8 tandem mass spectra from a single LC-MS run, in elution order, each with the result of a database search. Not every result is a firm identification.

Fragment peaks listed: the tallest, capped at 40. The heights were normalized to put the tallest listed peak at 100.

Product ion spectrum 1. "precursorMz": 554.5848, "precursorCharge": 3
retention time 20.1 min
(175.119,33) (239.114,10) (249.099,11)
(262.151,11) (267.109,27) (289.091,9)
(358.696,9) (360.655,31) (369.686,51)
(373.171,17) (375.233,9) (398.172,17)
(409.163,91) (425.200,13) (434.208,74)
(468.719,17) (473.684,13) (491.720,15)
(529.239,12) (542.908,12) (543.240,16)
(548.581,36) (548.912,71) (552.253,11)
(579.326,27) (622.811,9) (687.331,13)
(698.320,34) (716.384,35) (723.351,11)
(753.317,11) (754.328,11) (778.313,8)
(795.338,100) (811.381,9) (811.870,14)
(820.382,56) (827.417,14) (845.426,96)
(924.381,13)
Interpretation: no reliable match

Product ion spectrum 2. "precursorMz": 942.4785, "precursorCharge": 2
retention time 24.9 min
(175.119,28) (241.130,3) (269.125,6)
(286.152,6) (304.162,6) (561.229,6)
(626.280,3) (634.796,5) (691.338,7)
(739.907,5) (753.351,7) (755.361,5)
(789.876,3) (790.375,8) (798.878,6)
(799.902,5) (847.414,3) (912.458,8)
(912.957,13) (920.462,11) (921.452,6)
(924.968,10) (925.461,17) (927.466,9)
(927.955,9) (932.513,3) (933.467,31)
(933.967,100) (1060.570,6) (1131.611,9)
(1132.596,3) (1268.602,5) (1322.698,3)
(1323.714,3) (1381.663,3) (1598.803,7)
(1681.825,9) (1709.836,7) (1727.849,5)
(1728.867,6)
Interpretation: REWGSHAQTSQIQSIR [0.99]
Matched peaks:
(175.119,28) [y1] (241.130,3) [unassigned] (269.125,6) [b2-NH3]
(286.152,6) [b2] (304.162,6) [unassigned] (561.229,6) [unassigned]
(626.280,3) [b11-NH3 2+] (634.796,5) [b11 2+] (691.338,7) [b12 2+]
(739.907,5) [unassigned] (753.351,7) [b6] (755.361,5) [b13 2+]
(789.876,3) [b14-H2O 2+] (790.375,8) [b14-NH3 2+] (798.878,6) [b14 2+]
(799.902,5) [y14 2+] (847.414,3) [unassigned] (912.458,8) [unassigned]
(912.957,13) [unassigned] (920.462,11) [unassigned] (921.452,6) [unassigned]
(924.968,10) [unassigned] (925.461,17) [unassigned] (927.466,9) [unassigned]
(927.955,9) [unassigned] (932.513,3) [y8] (933.467,31) [prec-H2O 2+]
(933.967,100) [prec-NH3 2+] (1060.570,6) [y9] (1131.611,9) [y10]
(1132.596,3) [unassigned] (1268.602,5) [b11] (1322.698,3) [unassigned]
(1323.714,3) [unassigned] (1381.663,3) [b12] (1598.803,7) [y14]
(1681.825,9) [unassigned] (1709.836,7) [b15] (1727.849,5) [y15]
(1728.867,6) [y15 iso1]

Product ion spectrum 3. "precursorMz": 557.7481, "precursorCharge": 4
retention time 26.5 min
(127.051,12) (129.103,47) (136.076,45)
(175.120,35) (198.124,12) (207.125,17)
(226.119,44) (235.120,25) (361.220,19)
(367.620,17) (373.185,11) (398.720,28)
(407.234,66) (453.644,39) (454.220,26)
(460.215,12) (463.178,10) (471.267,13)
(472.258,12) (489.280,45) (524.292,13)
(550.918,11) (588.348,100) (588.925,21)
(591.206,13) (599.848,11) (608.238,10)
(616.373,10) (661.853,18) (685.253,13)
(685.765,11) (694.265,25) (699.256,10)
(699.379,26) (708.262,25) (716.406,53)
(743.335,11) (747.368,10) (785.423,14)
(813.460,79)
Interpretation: GDYKDSSDFGAPHPQVQSVR with a calcium ion in place of two protons (+37.947 Da) (unlocalised) [0.40]; alternatively other [0.60]
Matched peaks:
(127.051,12) [unassigned] (129.103,47) [unassigned] (136.076,45) [Y immonium]
(175.120,35) [y1] (198.124,12) [int PQ-CO] (207.125,17) [int PH-CO]
(226.119,44) [int PQ] (235.120,25) [int PH] (361.220,19) [y3]
(367.620,17) [unassigned] (373.185,11) [int FGAP] (398.720,28) [y7-NH3 2+]
(407.234,66) [y7 2+] (453.644,39) [b8 2+] (454.220,26) [unassigned]
(460.215,12) [unassigned] (463.178,10) [unassigned] (471.267,13) [y4-H2O]
(472.258,12) [y4-NH3] (489.280,45) [y4] (524.292,13) [y9 2+]
(550.918,11) [unassigned] (588.348,100) [y5] (588.925,21) [y16 3+]
(591.206,13) [b11 2+] (599.848,11) [unassigned] (608.238,10) [unassigned]
(616.373,10) [unassigned] (661.853,18) [y12 2+] (685.253,13) [unassigned]
(685.765,11) [unassigned] (694.265,25) [unassigned] (699.256,10) [b13-H2O 2+]
(699.379,26) [y6-NH3] (708.262,25) [b13 2+] (716.406,53) [y6]
(743.335,11) [unassigned] (747.368,10) [unassigned] (785.423,14) [unassigned]
(813.460,79) [y7]

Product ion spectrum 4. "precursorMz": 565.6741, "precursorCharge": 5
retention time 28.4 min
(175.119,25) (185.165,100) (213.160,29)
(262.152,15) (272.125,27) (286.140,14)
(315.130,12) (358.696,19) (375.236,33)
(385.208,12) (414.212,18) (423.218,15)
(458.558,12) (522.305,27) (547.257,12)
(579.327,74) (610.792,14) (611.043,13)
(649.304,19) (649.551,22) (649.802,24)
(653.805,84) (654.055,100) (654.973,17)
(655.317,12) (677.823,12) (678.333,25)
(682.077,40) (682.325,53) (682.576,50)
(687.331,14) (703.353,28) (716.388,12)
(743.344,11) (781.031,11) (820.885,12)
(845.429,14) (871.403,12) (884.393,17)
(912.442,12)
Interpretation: VLGDVIEVHGKHEERQDEHGFISR and a calcium ion in place of two protons (+37.947 Da), position not fixed by the fragments [0.90]
Matched peaks:
(175.119,25) [y1] (185.165,100) [a2] (213.160,29) [b2]
(262.152,15) [y2] (272.125,27) [int GDV] (286.140,14) [int LGD]
(315.130,12) [unassigned] (358.696,19) [y6 2+] (375.236,33) [y3]
(385.208,12) [b4] (414.212,18) [y7-H2O 2+] (423.218,15) [y7 2+]
(458.558,12) [y11 3+] (522.305,27) [y4] (547.257,12) [y13 3+]
(579.327,74) [y5] (610.792,14) [unassigned] (611.043,13) [unassigned]
(649.304,19) [unassigned] (649.551,22) [unassigned] (649.802,24) [unassigned]
(653.805,84) [unassigned] (654.055,100) [unassigned] (654.973,17) [unassigned]
(655.317,12) [unassigned] (677.823,12) [unassigned] (678.333,25) [y11-H2O 2+]
(682.077,40) [unassigned] (682.325,53) [unassigned] (682.576,50) [unassigned]
(687.331,14) [y11 2+] (703.353,28) [unassigned] (716.388,12) [y6]
(743.344,11) [y18 3+] (781.031,11) [y19 3+] (820.885,12) [unassigned]
(845.429,14) [y7] (871.403,12) [y22 3+] (884.393,17) [unassigned]
(912.442,12) [unassigned]

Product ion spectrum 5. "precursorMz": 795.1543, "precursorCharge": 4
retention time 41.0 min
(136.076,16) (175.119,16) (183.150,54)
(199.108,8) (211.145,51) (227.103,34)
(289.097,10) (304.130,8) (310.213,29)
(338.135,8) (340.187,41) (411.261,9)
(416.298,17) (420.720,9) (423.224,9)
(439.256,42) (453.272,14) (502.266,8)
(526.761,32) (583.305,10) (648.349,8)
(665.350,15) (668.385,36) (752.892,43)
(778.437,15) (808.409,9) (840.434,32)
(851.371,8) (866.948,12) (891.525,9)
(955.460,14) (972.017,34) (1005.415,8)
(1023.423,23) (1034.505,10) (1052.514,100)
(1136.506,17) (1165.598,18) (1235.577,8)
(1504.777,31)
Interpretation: YASIC(cam)QQN(deam)GIVPIVEPEILPDGDHDLKR [0.80]; alternatively other [0.20]
Matched peaks:
(136.076,16) [Y immonium] (175.119,16) [y1] (183.150,54) [int PI-CO]
(199.108,8) [int EP-CO] (211.145,51) [int PI] (227.103,34) [int EP]
(289.097,10) [int C(cam)Q] (304.130,8) [b3-H2O] (310.213,29) [int IVP]
(338.135,8) [unassigned] (340.187,41) [int PEI] (411.261,9) [unassigned]
(416.298,17) [y3] (420.720,9) [y7 2+] (423.224,9) [unassigned]
(439.256,42) [int PIVE] (453.272,14) [int PEIL] (502.266,8) [y13 3+]
(526.761,32) [y9 2+] (583.305,10) [y10 2+] (648.349,8) [y17 3+]
(665.350,15) [int PIVEPE] (668.385,36) [y5] (752.892,43) [y13 2+]
(778.437,15) [unassigned] (808.409,9) [y14-H2O 2+] (840.434,32) [y7]
(851.371,8) [b7] (866.948,12) [y15 2+] (891.525,9) [unassigned]
(955.460,14) [y8] (972.017,34) [y17 2+] (1005.415,8) [b9-H2O]
(1023.423,23) [b9] (1034.505,10) [y9-H2O] (1052.514,100) [y9]
(1136.506,17) [b10] (1165.598,18) [y10] (1235.577,8) [b11]
(1504.777,31) [y13]

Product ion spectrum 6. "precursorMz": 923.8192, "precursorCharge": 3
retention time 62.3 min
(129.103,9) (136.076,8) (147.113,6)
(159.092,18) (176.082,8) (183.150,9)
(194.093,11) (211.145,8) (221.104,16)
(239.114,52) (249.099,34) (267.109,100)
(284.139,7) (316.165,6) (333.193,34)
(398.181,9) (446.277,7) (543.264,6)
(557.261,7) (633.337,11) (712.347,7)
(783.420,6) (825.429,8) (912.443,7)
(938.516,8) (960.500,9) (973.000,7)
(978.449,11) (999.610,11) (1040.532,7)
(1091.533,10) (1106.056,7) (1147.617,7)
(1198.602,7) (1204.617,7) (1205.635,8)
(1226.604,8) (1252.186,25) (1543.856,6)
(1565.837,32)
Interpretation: no reliable match

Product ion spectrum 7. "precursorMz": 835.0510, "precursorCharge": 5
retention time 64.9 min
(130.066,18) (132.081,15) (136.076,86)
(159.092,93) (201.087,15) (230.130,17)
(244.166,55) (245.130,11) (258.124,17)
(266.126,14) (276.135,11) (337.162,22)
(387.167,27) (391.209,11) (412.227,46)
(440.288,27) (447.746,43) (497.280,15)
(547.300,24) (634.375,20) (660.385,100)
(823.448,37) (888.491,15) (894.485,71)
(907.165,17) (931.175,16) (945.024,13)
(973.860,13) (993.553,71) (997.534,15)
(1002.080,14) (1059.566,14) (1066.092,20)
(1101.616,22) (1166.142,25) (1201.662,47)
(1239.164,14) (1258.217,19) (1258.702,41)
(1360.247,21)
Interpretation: GHAAPILYAVWAEAGFLAEAELLNLRKISSDLDGHPVPK as its M+2 isotope [0.99]
Matched peaks:
(130.066,18) [unassigned] (132.081,15) [unassigned] (136.076,86) [Y immonium]
(159.092,93) [W immonium] (201.087,15) [int AE] (230.130,17) [int WA-CO]
(244.166,55) [y2] (245.130,11) [unassigned] (258.124,17) [int WA]
(266.126,14) [b3] (276.135,11) [int AGF] (337.162,22) [b4]
(387.167,27) [int WAE] (391.209,11) [int GHPV] (412.227,46) [b8 2+]
(440.288,27) [y4] (447.746,43) [b9 2+] (497.280,15) [b10 2+]
(547.300,24) [b6] (634.375,20) [unassigned] (660.385,100) [b7]
(823.448,37) [b8] (888.491,15) [y16 2+] (894.485,71) [b9]
(907.165,17) [y25 3+] (931.175,16) [unassigned] (945.024,13) [unassigned]
(973.860,13) [y27 3+] (993.553,71) [b10] (997.534,15) [y28 3+]
(1002.080,14) [unassigned] (1059.566,14) [y29 3+] (1066.092,20) [y19 2+]
(1101.616,22) [y20 2+] (1166.142,25) [y21 2+] (1201.662,47) [y22 2+]
(1239.164,14) [unassigned] (1258.217,19) [unassigned] (1258.702,41) [unassigned]
(1360.247,21) [y25 2+]

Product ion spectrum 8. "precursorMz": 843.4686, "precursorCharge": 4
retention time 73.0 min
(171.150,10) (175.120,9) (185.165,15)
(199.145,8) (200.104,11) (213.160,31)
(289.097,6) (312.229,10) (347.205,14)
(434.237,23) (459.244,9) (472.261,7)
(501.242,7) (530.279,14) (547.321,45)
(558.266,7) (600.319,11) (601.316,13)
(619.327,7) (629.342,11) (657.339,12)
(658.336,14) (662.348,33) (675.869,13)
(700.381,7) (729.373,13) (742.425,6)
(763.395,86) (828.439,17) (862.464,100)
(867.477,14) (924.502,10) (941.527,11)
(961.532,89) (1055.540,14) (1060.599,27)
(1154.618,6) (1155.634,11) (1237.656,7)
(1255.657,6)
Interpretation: VLVC(cam)GAGPIGMVTLLVAKAMGAAQVVVTDLSATR as its M+2 isotope [0.98]
Matched peaks:
(171.150,10) [int VV-CO] (175.120,9) [y1] (185.165,15) [a2]
(199.145,8) [int VV] (200.104,11) [int AQ] (213.160,31) [b2]
(289.097,6) [int C(cam)GA] (312.229,10) [b3] (347.205,14) [y3]
(434.237,23) [y4] (459.244,9) [unassigned] (472.261,7) [b4]
(501.242,7) [unassigned] (530.279,14) [unassigned] (547.321,45) [y5]
(558.266,7) [unassigned] (600.319,11) [b6] (601.316,13) [unassigned]
(619.327,7) [unassigned] (629.342,11) [a7] (657.339,12) [b7]
(658.336,14) [b7 iso1] (662.348,33) [y6] (675.869,13) [unassigned]
(700.381,7) [unassigned] (729.373,13) [unassigned] (742.425,6) [unassigned]
(763.395,86) [y7] (828.439,17) [unassigned] (862.464,100) [y8]
(867.477,14) [b9] (924.502,10) [b10] (941.527,11) [unassigned]
(961.532,89) [y9] (1055.540,14) [b11] (1060.599,27) [y10]
(1154.618,6) [b12] (1155.634,11) [unassigned] (1237.656,7) [b13-H2O]
(1255.657,6) [b13]

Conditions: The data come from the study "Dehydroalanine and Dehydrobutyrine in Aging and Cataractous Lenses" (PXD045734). The biological source of the sample is Homo sapiens. The sample was digested using trypsin. These are HCD spectra acquired on Q Exactive.